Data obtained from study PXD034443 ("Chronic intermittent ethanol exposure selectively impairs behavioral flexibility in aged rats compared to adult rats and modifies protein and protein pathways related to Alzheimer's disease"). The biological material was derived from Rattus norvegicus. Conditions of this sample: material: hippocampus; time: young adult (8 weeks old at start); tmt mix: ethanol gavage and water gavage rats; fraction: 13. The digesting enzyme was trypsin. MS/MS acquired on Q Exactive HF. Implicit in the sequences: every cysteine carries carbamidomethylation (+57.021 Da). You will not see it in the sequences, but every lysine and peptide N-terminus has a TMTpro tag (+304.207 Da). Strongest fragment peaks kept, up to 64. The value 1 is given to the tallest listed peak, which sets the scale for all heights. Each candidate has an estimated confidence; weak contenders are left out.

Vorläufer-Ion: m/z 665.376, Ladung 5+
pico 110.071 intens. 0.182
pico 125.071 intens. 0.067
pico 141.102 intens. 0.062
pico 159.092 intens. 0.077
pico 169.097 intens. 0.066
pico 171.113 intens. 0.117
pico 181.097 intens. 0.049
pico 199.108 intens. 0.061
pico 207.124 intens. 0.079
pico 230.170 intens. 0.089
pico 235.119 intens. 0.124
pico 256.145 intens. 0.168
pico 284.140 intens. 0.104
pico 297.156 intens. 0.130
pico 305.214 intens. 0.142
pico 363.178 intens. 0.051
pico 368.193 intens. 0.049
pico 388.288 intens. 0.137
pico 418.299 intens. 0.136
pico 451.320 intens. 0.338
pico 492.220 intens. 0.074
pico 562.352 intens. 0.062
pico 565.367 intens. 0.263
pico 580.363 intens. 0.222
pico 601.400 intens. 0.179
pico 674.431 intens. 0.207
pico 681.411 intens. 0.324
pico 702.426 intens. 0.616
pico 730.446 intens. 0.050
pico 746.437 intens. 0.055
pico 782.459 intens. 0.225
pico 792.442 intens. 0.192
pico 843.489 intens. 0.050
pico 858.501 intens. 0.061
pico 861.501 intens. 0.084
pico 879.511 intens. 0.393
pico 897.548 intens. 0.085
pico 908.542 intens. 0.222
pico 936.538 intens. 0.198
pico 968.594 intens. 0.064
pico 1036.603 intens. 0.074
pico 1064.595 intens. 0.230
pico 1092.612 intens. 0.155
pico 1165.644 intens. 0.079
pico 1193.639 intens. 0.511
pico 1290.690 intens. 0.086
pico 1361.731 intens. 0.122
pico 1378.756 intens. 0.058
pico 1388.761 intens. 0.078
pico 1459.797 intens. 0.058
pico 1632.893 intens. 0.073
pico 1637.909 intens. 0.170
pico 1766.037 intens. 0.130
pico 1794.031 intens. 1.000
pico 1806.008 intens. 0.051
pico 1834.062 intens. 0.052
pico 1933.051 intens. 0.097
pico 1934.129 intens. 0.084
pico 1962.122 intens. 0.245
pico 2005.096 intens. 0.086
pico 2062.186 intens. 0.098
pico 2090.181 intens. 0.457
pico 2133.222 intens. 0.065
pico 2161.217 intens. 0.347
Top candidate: LFHPHQEPAKPAQAPWPTTEK
Chance of being right: 0.99
Intensity explained: 84%
Measured neutral mass: 3321.844 Da
Stretches of unproven order: P4-H5, P11-A12, P15-W16
Marked peaks: {"y1": 451.320, "y2": 580.363, "y3": 681.411, "y4": 782.459, "y5": 879.511, "b1": 418.299, "b2": 565.367, "b3": 702.426, "b5": 936.538, "b6": 1064.595, "b7": 1193.639, "b8": 1290.690, "b9": 1361.731, "b10": 1794.031, "b12": 1962.122, "b13": 2090.181, "b14": 2161.217, "y2-H2O": 562.352, "y5-H2O": 861.501, "a3": 674.431, "a5": 908.542, "a6": 1036.603, "a7": 1165.644, "a10": 1766.037, "a12": 1934.129, "a13": 2062.186, "a14": 2133.222, "int PA-CO": 141.102, "int PA": 169.097, "int PT-CO": 171.113, "int PT-H2O": 181.097, "int PT": 199.108, "int HP-CO": 207.124, "int HP": 235.119, "int PW-CO": 256.145, "int PW": 284.140, "int PAQ": 297.156, "int PHQ": 363.178, "int PAQA": 368.193, "int PHQE": 492.220, "int PAK": 601.400, "int EPAK": 730.446, "int PAKPAQ": 897.548, "immonium H": 110.071, "immonium W": 159.092, "intact tag": 305.214}